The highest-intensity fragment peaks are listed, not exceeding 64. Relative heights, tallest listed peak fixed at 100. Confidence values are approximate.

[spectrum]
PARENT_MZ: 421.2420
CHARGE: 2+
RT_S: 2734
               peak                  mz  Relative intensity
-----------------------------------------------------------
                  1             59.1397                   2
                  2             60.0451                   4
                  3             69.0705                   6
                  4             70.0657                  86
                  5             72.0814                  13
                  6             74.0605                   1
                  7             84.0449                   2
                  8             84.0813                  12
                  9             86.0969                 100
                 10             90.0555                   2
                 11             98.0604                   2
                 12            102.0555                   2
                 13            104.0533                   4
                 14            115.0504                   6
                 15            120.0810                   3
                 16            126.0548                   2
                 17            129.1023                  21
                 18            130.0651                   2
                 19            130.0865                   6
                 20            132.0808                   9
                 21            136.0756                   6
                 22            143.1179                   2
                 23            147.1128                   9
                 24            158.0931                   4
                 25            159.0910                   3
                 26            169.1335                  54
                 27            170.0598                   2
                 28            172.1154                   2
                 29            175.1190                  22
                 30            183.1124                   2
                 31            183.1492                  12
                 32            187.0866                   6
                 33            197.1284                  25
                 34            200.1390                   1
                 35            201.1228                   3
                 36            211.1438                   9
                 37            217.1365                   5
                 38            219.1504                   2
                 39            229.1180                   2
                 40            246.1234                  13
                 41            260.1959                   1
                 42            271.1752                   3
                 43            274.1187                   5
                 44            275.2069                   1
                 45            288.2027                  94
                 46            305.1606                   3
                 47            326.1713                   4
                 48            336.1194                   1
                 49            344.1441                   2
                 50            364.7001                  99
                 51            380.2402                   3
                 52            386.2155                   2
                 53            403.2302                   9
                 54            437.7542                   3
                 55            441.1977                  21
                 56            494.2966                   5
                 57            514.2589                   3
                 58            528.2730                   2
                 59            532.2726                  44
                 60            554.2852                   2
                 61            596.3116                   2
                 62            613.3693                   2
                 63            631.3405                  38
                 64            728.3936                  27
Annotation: {"Imm-P": 70.0657, "Imm-V": 72.0814, "Imm-E-H2O": 84.0449, "Imm-L/I": 86.0969, "Imm-E": 102.0555, "y1-NH3": 158.0931, "internal PV-CO": 169.1335, "y1": 175.1190, "a2": 183.1492, "internal PV": 197.1284, "internal VE-CO": 201.1228, "b2": 211.1438, "internal VE": 229.1180, "y2-NH3": 271.1752, "y2": 288.2027, "internal PVE": 326.1713, "internal VED": 344.1441, "y6^2": 364.7001, "y3": 403.2302, "internal PVED": 441.1977, "y4-H2O": 514.2589, "y4": 532.2726, "b5": 554.2852, "y5": 631.3405, "y6": 728.3936}
Rank 1: IPVEDLR - confident, 99%
Matched intensity: 80%
Cleavages seen: 6 of 6
Source protein: Acyl carrier protein (acpP, D8DVZ7)
Order taken from the database: none

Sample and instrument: Biological source: Segatella baroniae B14. Digest: trypsin. Which instrument and fragmentation? Q Exactive HF and HCD.